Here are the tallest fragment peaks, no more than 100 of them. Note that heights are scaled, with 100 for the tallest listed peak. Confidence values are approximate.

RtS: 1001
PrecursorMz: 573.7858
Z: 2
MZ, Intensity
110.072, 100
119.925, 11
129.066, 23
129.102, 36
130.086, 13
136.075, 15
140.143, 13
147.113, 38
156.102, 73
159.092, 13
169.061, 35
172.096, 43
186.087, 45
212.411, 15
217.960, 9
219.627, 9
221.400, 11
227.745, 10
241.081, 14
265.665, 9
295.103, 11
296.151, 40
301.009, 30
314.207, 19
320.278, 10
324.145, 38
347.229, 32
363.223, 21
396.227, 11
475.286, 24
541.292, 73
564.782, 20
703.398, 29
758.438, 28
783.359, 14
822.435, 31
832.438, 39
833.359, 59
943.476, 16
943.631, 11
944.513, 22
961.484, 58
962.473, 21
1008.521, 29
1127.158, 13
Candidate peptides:
  GQEEDIQK[+72.0211]K (0.75)
  other (0.25)
Measured neutral mass: 1145.557 Da
Peak assignments: y1-18 (129.10), y1-17 (130.09), y1 (147.11), b2-17 (169.06), b2 (186.09), y2 (347.23), y3 (475.29), precursor-18(2+) (564.78), y5 (703.40), y6 (832.44), y7-18 (943.48), y7 (961.48)

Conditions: The biological source of the sample is Frankliniella sp. BIOUG14947-G11. Recorded for this sample: material: whole insect; extract: anti-lactyllysine immunoaffinity enrichment. Digest: trypsin. The spectra come from Q Exactive HF, and fragmentation was by HCD.